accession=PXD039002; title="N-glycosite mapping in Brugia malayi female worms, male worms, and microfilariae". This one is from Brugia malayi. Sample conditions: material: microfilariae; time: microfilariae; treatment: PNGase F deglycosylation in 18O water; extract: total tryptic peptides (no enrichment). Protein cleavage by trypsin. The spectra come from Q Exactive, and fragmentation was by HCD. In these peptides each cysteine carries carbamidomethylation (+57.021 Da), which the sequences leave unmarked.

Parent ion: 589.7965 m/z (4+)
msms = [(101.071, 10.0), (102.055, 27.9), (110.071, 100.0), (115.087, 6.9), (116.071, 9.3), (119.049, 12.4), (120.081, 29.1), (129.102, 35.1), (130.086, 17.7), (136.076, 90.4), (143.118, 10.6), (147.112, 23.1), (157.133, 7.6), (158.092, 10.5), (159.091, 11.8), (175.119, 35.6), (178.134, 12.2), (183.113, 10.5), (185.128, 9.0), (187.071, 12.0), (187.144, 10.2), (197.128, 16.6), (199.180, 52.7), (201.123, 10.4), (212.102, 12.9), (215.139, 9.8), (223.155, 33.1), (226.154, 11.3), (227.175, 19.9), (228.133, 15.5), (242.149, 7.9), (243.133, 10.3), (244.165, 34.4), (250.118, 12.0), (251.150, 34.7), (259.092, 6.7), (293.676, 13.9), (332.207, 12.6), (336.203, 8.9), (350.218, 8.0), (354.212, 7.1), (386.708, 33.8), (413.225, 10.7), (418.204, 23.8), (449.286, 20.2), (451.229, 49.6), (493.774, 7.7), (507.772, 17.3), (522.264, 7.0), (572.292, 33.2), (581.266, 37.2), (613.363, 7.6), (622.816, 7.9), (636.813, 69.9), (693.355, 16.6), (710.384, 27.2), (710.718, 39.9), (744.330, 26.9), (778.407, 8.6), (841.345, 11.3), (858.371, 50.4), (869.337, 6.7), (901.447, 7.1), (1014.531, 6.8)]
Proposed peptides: {"HIVVHADELEELINYYQDR": 0.99}
Monoisotopic mass: 2355.1495 Da
Bonds covered: 15 of 18
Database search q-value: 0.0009
From protein: Clathrin heavy chain (bma-chc-1, A0A0H5SLM6)
Location: 1277-1295
Organism: Brugia malayi
Precursor neutral mass: 2355.157 Da
Cleavage: one end was not made by the enzyme
Residues whose order the peaks leave open: H1-I2, A6-D7, Q17-D18
Peak assignments: 175.119 = y1, 418.204 = y3, 581.266 = y4, 744.330 = y5, 858.371 = y6, 251.150 = b2, 350.218 = b3, 449.286 = b4, 293.676 = b5 2+, 386.708 = b7 2+, 901.447 = b8, 451.229 = b8 2+, 1014.531 = b9, 507.772 = b9 2+, 572.292 = b10 2+, 636.813 = b11 2+, 693.355 = b12 2+, 158.092 = y1-NH3, 841.345 = y6-NH3, 332.207 = b3-H2O, 223.155 = a2, 187.071 = internal AD, 199.180 = internal LI-CO, 215.139 = internal EL-CO, 227.175 = internal LI, 228.133 = internal IN, 243.133 = internal EL, 259.092 = internal EE, 336.203 = internal VVH, 101.071 = immonium Q, 102.055 = immonium E, 110.071 = immonium H, 136.076 = immonium Y